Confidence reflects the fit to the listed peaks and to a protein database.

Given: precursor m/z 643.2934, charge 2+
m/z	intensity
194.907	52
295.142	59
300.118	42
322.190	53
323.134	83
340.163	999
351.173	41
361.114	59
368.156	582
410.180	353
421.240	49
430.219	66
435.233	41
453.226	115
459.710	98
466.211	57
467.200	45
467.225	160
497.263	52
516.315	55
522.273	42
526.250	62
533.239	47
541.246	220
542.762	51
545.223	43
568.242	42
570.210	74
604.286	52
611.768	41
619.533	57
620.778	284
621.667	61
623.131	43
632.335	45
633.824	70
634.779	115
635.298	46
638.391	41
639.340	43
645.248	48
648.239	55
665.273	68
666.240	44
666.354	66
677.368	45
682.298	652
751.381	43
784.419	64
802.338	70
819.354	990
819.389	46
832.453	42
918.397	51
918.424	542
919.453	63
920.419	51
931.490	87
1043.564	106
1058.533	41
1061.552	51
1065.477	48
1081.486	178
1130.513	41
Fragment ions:
* 322.19 = y2
* 453.23 = y3
* 682.30 = y5
* 819.35 = y6
* 410.18 = y6++
* 918.42 = y7
* 459.71 = y7++
* 1081.49 = y8
* 541.25 = y8++
* 368.16 = b2
* 467.23 = b3
* 604.29 = b4
* 665.27 = y5-NH3
* 802.34 = y6-NH3
* 340.16 = a2
* 634.78 = precursor-NH3++
* 361.11 = internal-NDM
Rank 1: (+57.02)-FYVHNDMFR
Probability correct: 0.90
Could also be: n/a
Modified residues: carbamidomethylation on the N-terminus; Molecular formula: C59H80N16O15S; Calculated monoisotopic mass: 1284.5710 Da; Error: +1.0 ppm; Share of listed intensity explained: 66%; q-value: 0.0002; Protein: Ras GTPase-activating protein-binding protein 2 (G3BP2, Q9UN86); Observed mass: 1284.572 Da; Residues whose order the peaks leave open: N5-D6, F8-R9

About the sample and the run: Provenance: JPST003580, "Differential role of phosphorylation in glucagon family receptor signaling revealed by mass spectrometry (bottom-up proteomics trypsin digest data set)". The analysed material came from Homo sapiens. Sample details: strain: FreeStyle 293-F; material: cells; treatment: biotinylated GCGR agonist; dose: 1 µM; time: 10 min. Digestion of the proteins employed trypsin.